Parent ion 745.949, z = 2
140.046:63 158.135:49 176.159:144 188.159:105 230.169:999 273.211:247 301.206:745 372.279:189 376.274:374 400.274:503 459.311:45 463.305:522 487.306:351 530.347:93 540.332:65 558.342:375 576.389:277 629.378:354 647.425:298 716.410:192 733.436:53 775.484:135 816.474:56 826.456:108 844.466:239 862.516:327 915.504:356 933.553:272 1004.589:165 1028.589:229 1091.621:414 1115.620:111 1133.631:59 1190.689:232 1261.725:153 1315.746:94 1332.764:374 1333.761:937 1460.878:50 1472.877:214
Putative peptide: (+229.16)-AVSAASQALSK(+229.16)
Conf.: 99%
Formula: C59[13C]8H117N15[15N]2O20
Calculated monoisotopic mass: 1489.8870 Da
Matched intensity: 78%
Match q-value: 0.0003
Precursor neutral mass: 1489.883 Da
Fragment ions: {"whole tag": 230.17, "a1+": 273.21, "b1+": 301.21, "a2+": 372.28, "y1+": 376.27, "b2+": 400.27, "a3+": 459.31, "y2+": 463.31, "b3+": 487.31, "a4+": 530.35, "b4-H2O+": 540.33, "b4+": 558.34, "y3+": 576.39, "b5+": 629.38, "y4+": 647.43, "b6+": 716.41, "y5+": 775.48, "a7+": 816.47, "b7-H2O+": 826.46, "b7+": 844.47, "y6+": 862.52, "b8+": 915.50, "y7+": 933.55, "y8+": 1004.59, "b9+": 1028.59, "y9+": 1091.62, "b10+": 1115.62, "y10+": 1190.69}

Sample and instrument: organism=Nematostella vectensis. The sample: material: decellularized mesoglea (extracellular matrix). The protein sample was treated with trypsin for digestion. Measurements were performed with Q Exactive as the instrument.